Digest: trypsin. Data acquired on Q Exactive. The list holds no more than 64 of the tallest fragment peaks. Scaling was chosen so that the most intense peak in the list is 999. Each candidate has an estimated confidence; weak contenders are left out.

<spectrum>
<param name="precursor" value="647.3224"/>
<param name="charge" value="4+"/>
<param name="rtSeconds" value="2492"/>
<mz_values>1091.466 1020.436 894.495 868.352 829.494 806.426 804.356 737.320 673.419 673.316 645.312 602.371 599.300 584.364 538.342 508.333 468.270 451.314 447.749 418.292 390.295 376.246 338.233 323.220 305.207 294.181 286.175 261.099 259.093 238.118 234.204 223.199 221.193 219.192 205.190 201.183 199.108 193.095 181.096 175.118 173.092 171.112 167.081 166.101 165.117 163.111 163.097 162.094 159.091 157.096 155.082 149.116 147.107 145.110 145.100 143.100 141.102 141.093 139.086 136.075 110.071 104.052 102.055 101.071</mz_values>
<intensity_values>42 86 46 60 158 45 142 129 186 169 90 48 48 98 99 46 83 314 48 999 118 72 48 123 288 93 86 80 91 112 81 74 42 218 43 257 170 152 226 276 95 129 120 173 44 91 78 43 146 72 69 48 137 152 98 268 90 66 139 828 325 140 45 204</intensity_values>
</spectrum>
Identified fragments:
101.07	Imm-Q
102.06	Imm-E
104.05	Imm-M
136.08	Imm-Y
175.12	y1
286.18	int TLA
305.21	intact tag
390.30	a1
418.29	b1
584.36	b3-H2O
599.30	int PTLATD
602.37	b3
673.32	y6-CH4SO
673.42	b4
737.32	y6
804.36	y7-CH4SO
829.49	b6
868.35	y7
1020.44	y9-CH4SO
1091.47	y10-CH4SO
Best hit: (itraq8)-IPSAVGYQPTLATDMGTM(ox)QER 75%
Observed mass: 2585.260 Da